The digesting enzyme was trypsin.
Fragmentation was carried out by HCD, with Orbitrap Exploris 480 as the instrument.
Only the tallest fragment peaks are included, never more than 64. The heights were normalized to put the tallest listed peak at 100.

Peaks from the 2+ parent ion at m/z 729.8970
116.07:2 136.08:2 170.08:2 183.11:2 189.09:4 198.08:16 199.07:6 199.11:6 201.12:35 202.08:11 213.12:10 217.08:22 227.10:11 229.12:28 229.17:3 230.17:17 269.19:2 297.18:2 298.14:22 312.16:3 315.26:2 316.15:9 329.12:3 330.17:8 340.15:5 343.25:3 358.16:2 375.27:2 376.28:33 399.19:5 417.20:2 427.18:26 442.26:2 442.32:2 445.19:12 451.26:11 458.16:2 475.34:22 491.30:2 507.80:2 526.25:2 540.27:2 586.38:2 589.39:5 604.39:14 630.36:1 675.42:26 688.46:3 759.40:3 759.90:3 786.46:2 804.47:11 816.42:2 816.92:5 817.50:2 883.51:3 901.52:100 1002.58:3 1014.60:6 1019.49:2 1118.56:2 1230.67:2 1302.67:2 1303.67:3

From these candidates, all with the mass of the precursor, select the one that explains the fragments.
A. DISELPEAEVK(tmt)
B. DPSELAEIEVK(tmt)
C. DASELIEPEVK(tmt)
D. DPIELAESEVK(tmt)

A, namely DISELPEAEVK(tmt).

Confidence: 0.99
Peak identities:
- y1+, 376.28
- y2+, 475.34
- y3+, 604.39
- y4+, 675.42
- y5+, 804.47
- y6+, 901.52
- y6++, 451.26
- y7+, 1014.60
- y7++, 507.80
- y9+, 1230.67
- b2+, 229.12
- b3+, 316.15
- b4+, 445.19
- y3-H2O+, 586.38
- y5-H2O+, 786.46
- y6-H2O+, 883.51
- y6-H2O++, 442.26
- b3-H2O+, 298.14
- b4-H2O+, 427.18
- b5-H2O+, 540.27
- a2+, 201.12
- a4+, 417.20
- internal-SE-CO, 189.09
- internal-SE-H2O, 199.07
- internal-PE-CO, 199.11
- internal-SE, 217.08
- internal-PE, 227.10
- internal-ISE-H2O, 312.16
- internal-ISE, 330.17
- internal-PEAEV, 526.25
- cleaved tag, 230.17